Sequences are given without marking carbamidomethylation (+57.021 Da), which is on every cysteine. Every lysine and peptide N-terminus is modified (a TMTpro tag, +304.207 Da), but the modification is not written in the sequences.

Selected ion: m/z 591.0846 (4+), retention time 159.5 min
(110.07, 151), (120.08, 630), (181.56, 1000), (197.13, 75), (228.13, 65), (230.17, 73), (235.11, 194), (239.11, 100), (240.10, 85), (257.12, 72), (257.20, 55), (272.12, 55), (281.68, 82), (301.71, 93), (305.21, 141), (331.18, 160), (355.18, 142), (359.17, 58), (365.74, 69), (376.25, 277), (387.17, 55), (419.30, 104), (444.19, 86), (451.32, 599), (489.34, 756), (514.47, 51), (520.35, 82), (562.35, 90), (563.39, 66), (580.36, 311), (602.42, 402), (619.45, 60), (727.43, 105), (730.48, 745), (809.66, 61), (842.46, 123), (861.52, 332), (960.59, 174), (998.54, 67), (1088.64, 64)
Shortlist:
* ALLQMVQQFGVDFEK [99%]
Intensity explained: 65%; Cleavages seen: 12 of 14; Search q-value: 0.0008; Organism: Homo sapiens; Observed mass: 2360.309 Da
Peak annotations: 120.08 imm(F); 228.13 int(VQ); 257.12 int(QQ); 272.12 int(GVD); 281.68 y2-H2O 2+; 305.21 whole tag; 359.17 int(QMV); 376.25 b1; 451.32 y1; 489.34 b2; 562.35 y2-H2O; 580.36 y2; 602.42 b3; 727.43 y3; 730.48 b4; 842.46 y4; 861.52 b5; 960.59 b6; 998.54 y6; 1088.64 b7

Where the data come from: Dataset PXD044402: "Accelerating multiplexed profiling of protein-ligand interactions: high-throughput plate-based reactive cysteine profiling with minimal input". Biological source: Homo sapiens. The study develops a plate-based, low-input, 18-plex TMT reactive cysteine profiling platform and uses it to screen electrophile libraries and covalent drugs for cysteine engagement in native human cell proteomes. Compound-treated lysates are labelled with a desthiobiotin iodoacetamide probe, multiplexed with TMT, enriched on streptavidin and analysed by LC-MS/MS. Protease for the digest: trypsin. How were the spectra acquired? On Orbitrap Eclipse, using HCD.